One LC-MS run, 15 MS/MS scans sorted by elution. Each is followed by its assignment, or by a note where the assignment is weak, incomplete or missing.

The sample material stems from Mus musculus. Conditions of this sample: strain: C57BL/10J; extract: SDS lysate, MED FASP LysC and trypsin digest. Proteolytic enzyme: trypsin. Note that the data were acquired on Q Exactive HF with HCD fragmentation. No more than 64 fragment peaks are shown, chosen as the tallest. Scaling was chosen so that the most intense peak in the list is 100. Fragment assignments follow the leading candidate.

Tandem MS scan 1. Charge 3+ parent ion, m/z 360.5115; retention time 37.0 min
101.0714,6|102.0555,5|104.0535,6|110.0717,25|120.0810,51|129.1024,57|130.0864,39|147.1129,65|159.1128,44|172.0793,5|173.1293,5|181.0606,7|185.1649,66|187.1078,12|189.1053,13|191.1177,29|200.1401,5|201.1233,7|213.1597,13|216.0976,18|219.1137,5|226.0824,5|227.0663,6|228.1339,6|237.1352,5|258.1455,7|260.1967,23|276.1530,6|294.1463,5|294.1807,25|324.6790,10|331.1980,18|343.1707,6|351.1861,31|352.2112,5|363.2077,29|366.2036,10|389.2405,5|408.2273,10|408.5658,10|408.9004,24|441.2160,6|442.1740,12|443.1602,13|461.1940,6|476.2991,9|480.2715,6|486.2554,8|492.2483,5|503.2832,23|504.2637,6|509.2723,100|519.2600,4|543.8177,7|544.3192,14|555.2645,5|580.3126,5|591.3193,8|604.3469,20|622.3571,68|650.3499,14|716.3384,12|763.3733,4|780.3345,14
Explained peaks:
147.1129 → y_1 +K
294.1463 → y_2 +M[+15.9949]
441.2160 → y_3 +F
780.3345 → y_6 +N[+0.9840]SH
201.1233 → b_2 +LS
129.1024 → y_1-H2O
130.0864 → y_1-NH3
716.3384 → y_6-CH4SO
173.1293 → a_2
104.0535 → immonium M
110.0717 → immonium H
120.0810 → immonium F
Candidate: LSVN[+0.9840]SHFM[+15.9949]K
ID confidence: 0.95
Mods: deamidation on N4 and oxidation on M8 | Monoisotopic mass: 1078.5117 Da | Source protein: Acyl carrier protein, mitochondrial (Ndufab1, Q9CR21) | Neutral mass: 1078.513 Da

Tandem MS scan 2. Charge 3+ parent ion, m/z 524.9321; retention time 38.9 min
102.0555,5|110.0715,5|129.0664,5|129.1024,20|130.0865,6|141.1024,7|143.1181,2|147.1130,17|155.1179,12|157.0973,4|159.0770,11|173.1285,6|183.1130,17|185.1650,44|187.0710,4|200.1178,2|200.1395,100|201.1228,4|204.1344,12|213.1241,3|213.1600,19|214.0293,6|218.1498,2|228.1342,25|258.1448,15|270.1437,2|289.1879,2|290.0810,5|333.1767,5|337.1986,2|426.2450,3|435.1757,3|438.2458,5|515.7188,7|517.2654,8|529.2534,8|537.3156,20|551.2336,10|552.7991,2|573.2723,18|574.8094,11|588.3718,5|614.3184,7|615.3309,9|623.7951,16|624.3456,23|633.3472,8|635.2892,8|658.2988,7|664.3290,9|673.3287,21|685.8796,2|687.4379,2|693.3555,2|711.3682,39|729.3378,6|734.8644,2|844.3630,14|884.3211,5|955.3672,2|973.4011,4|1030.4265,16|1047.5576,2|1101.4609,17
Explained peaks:
147.1130 → y_1 +K
218.1498 → y_2 +A
289.1879 → y_3 +A
426.2450 → y_4 +H
529.2534 → y_5 +C
658.2988 → y_6 +E
729.3378 → y_7 +A
844.3630 → y_8 +D
973.4011 → y_9 +E
1030.4265 → y_10 +G
515.7188 → y_10 2+
1101.4609 → y_11 +A
551.2336 → y_11 2+
213.1600 → b_2 +VL
129.1024 → y_1-H2O
130.0865 → y_1-NH3
200.1395 → y_2-H2O
201.1228 → y_2-NH3
185.1650 → a_2
228.1342 → int. GVA
258.1448 → int. TGV
102.0555 → immonium E
110.0715 → immonium H
Candidate: VLTGVAGEDAECHAAK picked at isotope +2
ID confidence: 0.90
Mods: none | Monoisotopic mass: 1569.7457 Da | Source protein: Importin-7 (Ipo7, Q9EPL8) | Neutral mass: 1571.774 Da (M+2 peak)

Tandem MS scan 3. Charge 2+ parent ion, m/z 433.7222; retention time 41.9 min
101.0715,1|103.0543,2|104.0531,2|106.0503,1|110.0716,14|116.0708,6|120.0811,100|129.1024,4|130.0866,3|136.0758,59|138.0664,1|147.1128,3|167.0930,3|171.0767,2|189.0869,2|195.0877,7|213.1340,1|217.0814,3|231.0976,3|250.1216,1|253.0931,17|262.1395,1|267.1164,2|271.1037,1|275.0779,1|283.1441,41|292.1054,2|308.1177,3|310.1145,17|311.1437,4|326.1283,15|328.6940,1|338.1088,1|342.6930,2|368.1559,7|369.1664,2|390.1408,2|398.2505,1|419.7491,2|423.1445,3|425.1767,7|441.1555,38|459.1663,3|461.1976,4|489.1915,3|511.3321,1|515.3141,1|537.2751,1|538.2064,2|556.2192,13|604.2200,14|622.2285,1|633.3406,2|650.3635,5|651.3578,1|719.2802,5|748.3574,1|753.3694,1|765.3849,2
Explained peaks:
106.0503 → y_1 +S
537.2751 → y_4 +RFQ
650.3635 → y_5 +L
765.3849 → y_6 +D
217.0814 → b_2 +TD
633.3406 → b_5 +LRF
748.3574 → y_6-NH3
189.0869 → a_2
101.0715 → immonium Q
120.0811 → immonium F
Candidate: TDLRFQS
ID confidence: 0.70
Neutral mass: 865.430 Da

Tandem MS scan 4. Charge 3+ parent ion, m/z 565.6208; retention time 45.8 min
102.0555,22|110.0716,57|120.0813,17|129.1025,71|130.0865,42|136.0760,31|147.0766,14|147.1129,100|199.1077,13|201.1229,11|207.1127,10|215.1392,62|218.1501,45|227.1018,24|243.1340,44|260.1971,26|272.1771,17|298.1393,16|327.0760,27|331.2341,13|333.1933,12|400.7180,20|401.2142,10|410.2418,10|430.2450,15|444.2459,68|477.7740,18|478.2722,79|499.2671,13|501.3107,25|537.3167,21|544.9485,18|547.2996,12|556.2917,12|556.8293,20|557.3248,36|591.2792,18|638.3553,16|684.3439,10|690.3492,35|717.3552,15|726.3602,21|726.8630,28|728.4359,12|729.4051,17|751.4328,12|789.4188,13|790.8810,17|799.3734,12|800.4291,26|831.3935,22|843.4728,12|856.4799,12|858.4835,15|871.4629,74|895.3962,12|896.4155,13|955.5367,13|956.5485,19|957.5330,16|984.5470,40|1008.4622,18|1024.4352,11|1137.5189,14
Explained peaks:
147.1129 → y_1 +K
218.1501 → y_2 +A
444.2459 → y_4 +PE
557.3248 → y_5 +I
856.4799 → y_8 +AEV
957.5330 → y_9 +T
726.3602 → y_14 2+
790.8810 → y_15 2+ +E
243.1340 → b_2 +IE
1137.5189 → b_11
129.1025 → y_1-H2O
130.0865 → y_1-NH3
201.1229 → y_2-NH3
717.3552 → y_14-H2O 2+
215.1392 → a_2
298.1393 → int. PEA
102.0555 → immonium E
110.0716 → immonium H
726.8630 → y_14 2+ 13C
Candidate: IEAN[+0.9840]GNHTAEVIPEAK picked at isotope +1
ID confidence: 0.75
Runners-up: IEANGN[+0.9840]HTAEVIPEAK picked at isotope +1 0.15
Source protein: Ankyrin-3 (Ank3, G5E8K5) | Neutral mass: 1693.841 Da (M+1 peak)

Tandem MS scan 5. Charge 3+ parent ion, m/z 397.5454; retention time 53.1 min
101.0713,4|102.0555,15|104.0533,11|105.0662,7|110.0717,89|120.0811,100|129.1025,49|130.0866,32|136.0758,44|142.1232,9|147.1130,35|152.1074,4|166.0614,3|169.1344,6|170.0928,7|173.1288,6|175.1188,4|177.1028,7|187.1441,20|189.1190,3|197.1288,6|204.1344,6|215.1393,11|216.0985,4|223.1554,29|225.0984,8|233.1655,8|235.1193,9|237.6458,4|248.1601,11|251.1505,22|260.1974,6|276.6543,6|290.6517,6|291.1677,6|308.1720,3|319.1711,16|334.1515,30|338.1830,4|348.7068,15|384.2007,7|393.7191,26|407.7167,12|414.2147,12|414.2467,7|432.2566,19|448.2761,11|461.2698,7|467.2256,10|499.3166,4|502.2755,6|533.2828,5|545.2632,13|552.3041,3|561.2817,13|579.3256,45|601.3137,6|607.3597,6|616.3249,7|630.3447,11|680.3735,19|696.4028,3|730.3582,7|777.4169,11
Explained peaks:
147.1130 → y_1 +K
248.1601 → y_2 +T
630.3447 → y_6
777.4169 → y_7 +F
251.1505 → b_2 +HI
414.2147 → b_3 +Y
561.2817 → b_4 +F
407.7167 → b_7 2+ +IT[-18.0106]G
129.1025 → y_1-H2O
130.0866 → y_1-NH3
223.1554 → a_2
169.1344 → int. IT[-18.0106]-CO
197.1288 → int. IT[-18.0106]
102.0555 → immonium E
110.0717 → immonium H
120.0811 → immonium F
136.0758 → immonium Y
Candidate: HIYFIT[-18.0106]GETK
ID confidence: 0.70
Runners-up: HIYFITGE[-18.0106]TK 0.15
These differ only in where the modification sits.
Source protein: Heat shock protein HSP 90-alpha (Hsp90aa1, P07901) | Neutral mass: 1189.614 Da

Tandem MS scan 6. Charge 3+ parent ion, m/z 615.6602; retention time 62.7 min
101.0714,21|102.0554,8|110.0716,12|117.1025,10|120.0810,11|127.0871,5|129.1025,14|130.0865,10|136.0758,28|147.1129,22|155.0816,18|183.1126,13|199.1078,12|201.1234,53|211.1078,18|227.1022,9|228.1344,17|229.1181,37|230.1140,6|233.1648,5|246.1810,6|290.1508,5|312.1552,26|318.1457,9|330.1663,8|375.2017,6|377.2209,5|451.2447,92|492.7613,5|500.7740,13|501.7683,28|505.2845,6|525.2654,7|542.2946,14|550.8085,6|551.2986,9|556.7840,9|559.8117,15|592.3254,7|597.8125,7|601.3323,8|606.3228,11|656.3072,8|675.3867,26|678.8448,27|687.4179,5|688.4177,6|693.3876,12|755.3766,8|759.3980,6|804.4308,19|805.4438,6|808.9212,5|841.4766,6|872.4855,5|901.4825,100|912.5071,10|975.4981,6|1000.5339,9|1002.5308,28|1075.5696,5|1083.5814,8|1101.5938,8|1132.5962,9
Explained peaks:
147.1129 → y_1 +K
975.4981 → y_8
556.7840 → y_9 2+ +H
678.8448 → y_11 2+ +PF
808.9212 → y_13 2+ +FI
228.1344 → b_2 +VQ
375.2017 → b_3 +F
129.1025 → y_1-H2O
130.0865 → y_1-NH3
211.1078 → b_2-NH3
101.0714 → immonium Q
110.0716 → immonium H
120.0810 → immonium F
136.0758 → immonium Y
Candidate: VQFIPFHSDLGYRHK picked at isotope +1
ID confidence: 0.90
Mods: none | Monoisotopic mass: 1842.9529 Da | Source protein: Lysophosphatidylserine lipase ABHD12 (Abhd12, Q99LR1) | Neutral mass: 1843.959 Da (M+1 peak)

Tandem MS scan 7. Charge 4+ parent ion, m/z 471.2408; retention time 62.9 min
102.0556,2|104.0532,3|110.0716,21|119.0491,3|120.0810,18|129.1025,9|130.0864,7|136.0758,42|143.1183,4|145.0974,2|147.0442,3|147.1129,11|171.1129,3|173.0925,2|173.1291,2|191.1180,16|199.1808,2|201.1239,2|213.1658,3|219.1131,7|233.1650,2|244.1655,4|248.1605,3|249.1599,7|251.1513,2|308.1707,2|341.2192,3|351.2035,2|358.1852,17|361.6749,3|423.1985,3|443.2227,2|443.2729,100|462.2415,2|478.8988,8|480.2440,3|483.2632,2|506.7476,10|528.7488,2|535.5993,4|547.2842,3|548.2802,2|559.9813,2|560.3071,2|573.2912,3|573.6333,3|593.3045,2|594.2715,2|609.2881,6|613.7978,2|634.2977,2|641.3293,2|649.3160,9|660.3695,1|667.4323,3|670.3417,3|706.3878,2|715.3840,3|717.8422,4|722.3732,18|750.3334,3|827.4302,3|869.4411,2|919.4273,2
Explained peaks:
147.1129 → y_1 +K
248.1605 → y_2 +T
506.7476 → y_8 2+
649.3160 → y_11 2+ +GLD
717.8422 → y_12 2+ +H
478.8988 → y_12 3+
535.5993 → y_14 3+ +GL
573.2912 → y_15 3+ +L
869.4411 → b_8
129.1025 → y_1-H2O
130.0864 → y_1-NH3
249.1599 → a_2
308.1707 → int. GLH
423.1985 → int. HGLD
102.0556 → immonium E
104.0532 → immonium M
110.0716 → immonium H
136.0758 → immonium Y
Candidate: YLGLHGLDNRAYEMTK picked at isotope +1
ID confidence: 0.99
Mods: none | Monoisotopic mass: 1879.9251 Da | Source protein: A-type potassium channel modulatory protein DPP6 (Dpp6, Q9Z218) | Neutral mass: 1880.934 Da (M+1 peak)

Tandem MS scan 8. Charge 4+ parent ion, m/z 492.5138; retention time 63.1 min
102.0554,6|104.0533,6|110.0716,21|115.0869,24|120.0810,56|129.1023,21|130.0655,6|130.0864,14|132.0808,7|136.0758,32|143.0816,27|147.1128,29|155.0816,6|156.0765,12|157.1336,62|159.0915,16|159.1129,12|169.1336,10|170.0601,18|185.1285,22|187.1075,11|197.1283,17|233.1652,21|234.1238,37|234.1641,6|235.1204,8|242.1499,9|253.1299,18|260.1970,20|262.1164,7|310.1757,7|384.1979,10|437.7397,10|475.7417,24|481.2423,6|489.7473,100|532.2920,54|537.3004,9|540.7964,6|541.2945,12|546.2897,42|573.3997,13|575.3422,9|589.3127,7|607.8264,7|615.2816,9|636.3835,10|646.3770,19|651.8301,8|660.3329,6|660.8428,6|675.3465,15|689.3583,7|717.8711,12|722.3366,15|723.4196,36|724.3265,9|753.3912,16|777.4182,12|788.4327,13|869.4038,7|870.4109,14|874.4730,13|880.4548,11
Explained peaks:
147.1128 → y_1 +K
260.1970 → y_2 +I
575.3422 → y_5 +TVD
646.3770 → y_6 +A
777.4182 → y_7 +M
874.4730 → y_8 +P
437.7397 → y_8 2+
384.1979 → b_7 2+
489.7473 → b_9 2+ +PN
546.2897 → b_10 2+ +L
660.3329 → b_12 2+ +PM
129.1023 → y_1-H2O
130.0864 → y_1-NH3
615.2816 → int. PMATVD
104.0533 → immonium M
Candidate: RRDAPNGPNLPMATVDIK picked at isotope +2
ID confidence: 0.90
Mods: none | Monoisotopic mass: 1964.0262 Da | Source protein: Actin nucleation-promoting factor WASL (Wasl, Q91YD9) | Neutral mass: 1966.026 Da (M+2 peak)

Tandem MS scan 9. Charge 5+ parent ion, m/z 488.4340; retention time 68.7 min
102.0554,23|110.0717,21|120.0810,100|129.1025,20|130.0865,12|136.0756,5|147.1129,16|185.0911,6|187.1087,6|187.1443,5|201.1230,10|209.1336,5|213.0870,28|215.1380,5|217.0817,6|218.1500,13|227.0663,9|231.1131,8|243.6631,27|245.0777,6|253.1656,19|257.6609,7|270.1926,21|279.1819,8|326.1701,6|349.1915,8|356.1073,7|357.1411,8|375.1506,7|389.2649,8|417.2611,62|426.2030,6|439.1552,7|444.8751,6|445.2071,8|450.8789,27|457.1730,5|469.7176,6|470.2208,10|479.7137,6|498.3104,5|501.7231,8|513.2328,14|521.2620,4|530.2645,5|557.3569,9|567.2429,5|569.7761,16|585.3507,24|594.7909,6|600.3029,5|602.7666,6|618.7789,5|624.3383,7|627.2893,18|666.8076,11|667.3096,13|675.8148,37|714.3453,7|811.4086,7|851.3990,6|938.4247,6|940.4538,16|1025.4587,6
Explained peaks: -
Candidate: no confident match
Neutral mass: 2437.134 Da

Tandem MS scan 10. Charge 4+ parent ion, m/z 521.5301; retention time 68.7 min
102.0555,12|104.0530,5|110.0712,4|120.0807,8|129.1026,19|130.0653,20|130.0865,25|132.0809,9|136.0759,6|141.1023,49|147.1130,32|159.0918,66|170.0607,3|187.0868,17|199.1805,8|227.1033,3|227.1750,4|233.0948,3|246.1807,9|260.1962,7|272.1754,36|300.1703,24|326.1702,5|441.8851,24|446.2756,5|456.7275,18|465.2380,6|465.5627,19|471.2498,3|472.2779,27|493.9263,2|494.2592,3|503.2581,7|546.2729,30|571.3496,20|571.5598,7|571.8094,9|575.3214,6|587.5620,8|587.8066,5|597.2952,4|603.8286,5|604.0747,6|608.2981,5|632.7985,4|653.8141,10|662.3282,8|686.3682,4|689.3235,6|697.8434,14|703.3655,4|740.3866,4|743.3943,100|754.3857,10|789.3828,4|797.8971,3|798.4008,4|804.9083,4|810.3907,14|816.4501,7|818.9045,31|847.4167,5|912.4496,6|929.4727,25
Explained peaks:
147.1130 → y_1 +K
260.1962 → y_2 +L
446.2756 → y_3 +W
575.3214 → y_4 +E
662.3282 → b_10 2+
441.8851 → b_10 3+
697.8434 → b_11 2+ +A
465.5627 → b_11 3+
754.3857 → b_12 2+ +I
503.2581 → b_12 3+
818.9045 → b_13 2+ +E
546.2729 → b_13 3+
608.2981 → b_14 3+ +W
129.1026 → y_1-H2O
130.0865 → y_1-NH3
471.2498 → b_7-NH3 2+
653.8141 → b_10-NH3 2+
689.3235 → b_11-NH3 2+
810.3907 → b_13-NH3 2+
102.0555 → immonium E
104.0530 → immonium M
120.0807 → immonium F
136.0759 → immonium Y
159.0918 → immonium W
Candidate: RPFRRMNYSDAIEWLK picked at isotope +1
ID confidence: 0.60
Neutral mass: 2082.091 Da (M+1 peak)

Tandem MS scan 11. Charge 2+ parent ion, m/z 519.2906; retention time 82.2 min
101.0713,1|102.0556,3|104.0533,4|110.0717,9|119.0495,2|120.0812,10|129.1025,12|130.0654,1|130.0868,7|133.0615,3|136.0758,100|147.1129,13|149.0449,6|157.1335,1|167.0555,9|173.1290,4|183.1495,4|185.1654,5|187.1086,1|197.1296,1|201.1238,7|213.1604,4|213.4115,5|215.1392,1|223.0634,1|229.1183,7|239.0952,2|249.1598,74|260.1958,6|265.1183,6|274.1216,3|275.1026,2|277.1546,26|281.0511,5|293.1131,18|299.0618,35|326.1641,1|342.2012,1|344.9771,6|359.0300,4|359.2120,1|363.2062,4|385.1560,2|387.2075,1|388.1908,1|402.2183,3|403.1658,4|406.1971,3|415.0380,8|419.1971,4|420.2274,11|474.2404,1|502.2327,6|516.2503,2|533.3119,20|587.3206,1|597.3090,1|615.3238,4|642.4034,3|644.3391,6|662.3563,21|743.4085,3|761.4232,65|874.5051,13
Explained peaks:
147.1129 → y_1 +K
260.1958 → y_2 +I
363.2062 → y_3 +C
420.2274 → y_4 +G
533.3119 → y_5 +L
662.3563 → y_6 +E
761.4232 → y_7 +V
874.5051 → y_8 +L
277.1546 → b_2 +YL
129.1025 → y_1-H2O
130.0868 → y_1-NH3
402.2183 → y_4-H2O
644.3391 → y_6-H2O
743.4085 → y_7-H2O
249.1598 → a_2
185.1654 → int. LV-CO
201.1238 → int. VE-CO
213.1604 → int. LV
229.1183 → int. VE
274.1216 → int. LGC
342.2012 → int. LVE
387.2075 → int. LGCI
403.1658 → int. ELGC
102.0556 → immonium E
136.0758 → immonium Y
Candidate: YLVELGCIK
ID confidence: 0.99
Mods: none | Monoisotopic mass: 1036.5627 Da | Source protein: Importin subunit alpha-5 (Kpna1, Q60960) | Neutral mass: 1036.567 Da

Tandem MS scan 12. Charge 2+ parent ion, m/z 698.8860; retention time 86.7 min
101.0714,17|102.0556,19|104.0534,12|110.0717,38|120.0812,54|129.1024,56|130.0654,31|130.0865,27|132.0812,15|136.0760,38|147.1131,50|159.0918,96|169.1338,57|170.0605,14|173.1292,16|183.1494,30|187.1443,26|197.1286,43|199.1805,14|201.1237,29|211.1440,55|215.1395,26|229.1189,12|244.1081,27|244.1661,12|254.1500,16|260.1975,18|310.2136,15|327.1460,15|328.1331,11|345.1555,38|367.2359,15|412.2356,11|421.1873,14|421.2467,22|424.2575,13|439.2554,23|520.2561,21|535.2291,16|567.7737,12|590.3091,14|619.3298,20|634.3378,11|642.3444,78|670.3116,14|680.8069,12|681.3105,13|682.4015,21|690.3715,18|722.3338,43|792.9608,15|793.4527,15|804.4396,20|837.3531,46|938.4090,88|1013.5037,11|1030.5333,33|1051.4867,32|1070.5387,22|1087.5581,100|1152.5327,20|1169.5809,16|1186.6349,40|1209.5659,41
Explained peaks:
590.3091 → y_5
804.4396 → y_7 +TL
1030.5333 → y_9 +PE
1087.5581 → y_10 +G
1186.6349 → y_11 +V
642.3444 → y_12 2+ +P
211.1440 → b_2 +IP
310.2136 → b_3 +V
367.2359 → b_4 +G
1013.5037 → y_9-NH3
1070.5387 → y_10-NH3
183.1494 → a_2
690.3715 → precursor-NH3 2+
254.1500 → int. PVG
102.0556 → immonium E
104.0534 → immonium M
Candidate: IPVGPETLGRIMN
ID confidence: 0.99
Mods: none | Monoisotopic mass: 1395.7544 Da | Source protein: ATP synthase F(1) complex catalytic subunit beta, mitochondrial (Atp5f1b, P56480) | Neutral mass: 1395.757 Da

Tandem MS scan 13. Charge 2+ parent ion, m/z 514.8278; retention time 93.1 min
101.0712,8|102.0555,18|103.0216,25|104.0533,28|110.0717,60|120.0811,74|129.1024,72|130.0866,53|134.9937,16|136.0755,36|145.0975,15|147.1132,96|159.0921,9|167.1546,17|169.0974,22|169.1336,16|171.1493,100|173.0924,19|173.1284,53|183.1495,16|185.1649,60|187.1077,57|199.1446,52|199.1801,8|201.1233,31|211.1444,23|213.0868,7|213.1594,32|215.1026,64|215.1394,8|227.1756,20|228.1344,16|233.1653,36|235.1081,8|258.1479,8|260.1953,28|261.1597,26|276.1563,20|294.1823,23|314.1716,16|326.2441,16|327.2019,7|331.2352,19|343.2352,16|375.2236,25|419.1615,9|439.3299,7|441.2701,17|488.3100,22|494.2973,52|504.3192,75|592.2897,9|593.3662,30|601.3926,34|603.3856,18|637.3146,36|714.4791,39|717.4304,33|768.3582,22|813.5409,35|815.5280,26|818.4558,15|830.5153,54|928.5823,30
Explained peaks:
147.1132 → y_1 +K
276.1563 → y_2 +E
375.2236 → y_3 +V
488.3100 → y_4 +L
601.3926 → y_5 +L
714.4791 → y_6 +L
813.5409 → y_7 +V
928.5823 → y_8 +D
215.1026 → b_2 +VD
314.1716 → b_3 +V
129.1024 → y_1-H2O
130.0866 → y_1-NH3
258.1479 → y_2-H2O
187.1077 → a_2
326.2441 → int. VLL
439.3299 → int. VLLL
441.2701 → int. DVLL
102.0555 → immonium E
Candidate: VDVLLLVEK picked at isotope +1
ID confidence: 0.99
Mods: none | Monoisotopic mass: 1026.6325 Da | Source protein: Arf-GAP with Rho-GAP domain, ANK repeat and PH domain-containing protein 2 (Arap2, Q8BZ05) | Neutral mass: 1027.641 Da (M+1 peak)

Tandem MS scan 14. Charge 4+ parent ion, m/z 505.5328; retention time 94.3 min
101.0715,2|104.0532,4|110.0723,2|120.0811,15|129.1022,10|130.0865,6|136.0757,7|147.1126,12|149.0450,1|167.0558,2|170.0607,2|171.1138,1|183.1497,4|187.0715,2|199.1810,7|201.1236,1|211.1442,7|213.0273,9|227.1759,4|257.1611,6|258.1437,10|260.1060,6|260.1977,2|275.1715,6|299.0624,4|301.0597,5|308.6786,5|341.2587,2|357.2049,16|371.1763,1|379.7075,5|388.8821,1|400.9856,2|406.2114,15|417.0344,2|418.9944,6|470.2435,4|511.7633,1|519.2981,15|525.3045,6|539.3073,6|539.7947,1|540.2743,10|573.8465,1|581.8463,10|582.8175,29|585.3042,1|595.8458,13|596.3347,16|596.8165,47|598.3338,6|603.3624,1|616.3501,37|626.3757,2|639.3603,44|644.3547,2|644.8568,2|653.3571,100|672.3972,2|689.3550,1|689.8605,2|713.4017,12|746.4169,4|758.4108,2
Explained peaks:
147.1126 → y_1 +K
275.1715 → y_2 +Q
406.2114 → y_3 +M
519.2981 → y_4 +L
616.3501 → y_5 +P
308.6786 → y_5 2+
713.4017 → y_6 +P
357.2049 → y_6 2+
511.7633 → b_8 2+
540.2743 → b_9 2+ +G
596.8165 → b_10 2+ +I
653.3571 → b_11 2+ +L
129.1022 → y_1-H2O
130.0865 → y_1-NH3
257.1611 → y_2-H2O
258.1437 → y_2-NH3
644.3547 → b_11-H2O 2+
171.1138 → int. GI
183.1497 → int. LP-CO
199.1810 → int. IL-CO
211.1442 → int. LP
227.1759 → int. IL
260.1060 → int. MQ
470.2435 → int. PLMQ
101.0715 → immonium Q
104.0532 → immonium M
120.0811 → immonium F
136.0757 → immonium Y
644.8568 → b_11-H2O 2+ 13C
Candidate: DGFRNLYRGILPPLMQK picked at isotope +1
ID confidence: 0.99
Mods: none | Monoisotopic mass: 2017.0931 Da | Source protein: Mitochondrial nicotinamide adenine dinucleotide transporter SLC25A51 (Slc25a51, Q5HZI9) | Neutral mass: 2018.102 Da (M+1 peak)

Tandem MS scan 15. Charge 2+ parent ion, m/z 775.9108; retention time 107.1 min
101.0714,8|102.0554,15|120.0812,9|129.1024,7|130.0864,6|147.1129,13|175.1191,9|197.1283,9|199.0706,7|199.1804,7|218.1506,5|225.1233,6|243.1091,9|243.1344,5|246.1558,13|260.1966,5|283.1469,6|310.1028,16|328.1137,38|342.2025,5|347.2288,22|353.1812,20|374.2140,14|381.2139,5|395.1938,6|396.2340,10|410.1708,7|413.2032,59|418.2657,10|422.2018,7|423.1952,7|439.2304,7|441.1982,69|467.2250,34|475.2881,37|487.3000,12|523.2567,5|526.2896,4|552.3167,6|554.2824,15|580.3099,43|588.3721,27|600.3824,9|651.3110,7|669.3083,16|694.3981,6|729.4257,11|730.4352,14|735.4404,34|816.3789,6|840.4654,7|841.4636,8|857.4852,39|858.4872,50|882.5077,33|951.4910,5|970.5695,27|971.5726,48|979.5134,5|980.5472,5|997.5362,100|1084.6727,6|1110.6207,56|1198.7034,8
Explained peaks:
147.1129 → y_1 +K
260.1966 → y_2 +L
347.2288 → y_3 +S
418.2657 → y_4 +A
475.2881 → y_5 +G
588.3721 → y_6 +L
735.4404 → y_7 +F
882.5077 → y_8 +F
997.5362 → y_9 +D
1110.6207 → y_10 +I
328.1137 → b_3 +ESE[-18.0106]
441.1982 → b_4 +I
554.2824 → b_5 +I
669.3083 → b_6 +D
816.3789 → b_7 +F
129.1024 → y_1-H2O
130.0864 → y_1-NH3
199.0706 → b_2-H2O
310.1028 → b_3-H2O
102.0554 → a_1
413.2032 → a_4
526.2896 → a_5
197.1283 → int. E[-18.0106]I-CO
225.1233 → int. E[-18.0106]I
342.2025 → int. IID
410.1708 → int. DFF
523.2567 → int. IDFF
120.0812 → immonium F
Candidate: ESE[-18.0106]IIDFFLGASLK
ID confidence: 0.35
Runners-up: E[-18.0106]SEIIDFFLGASLK 0.25; ES[-18.0106]EIIDFFLGASLK 0.25
These differ only in where the modification sits.
Neutral mass: 1549.807 Da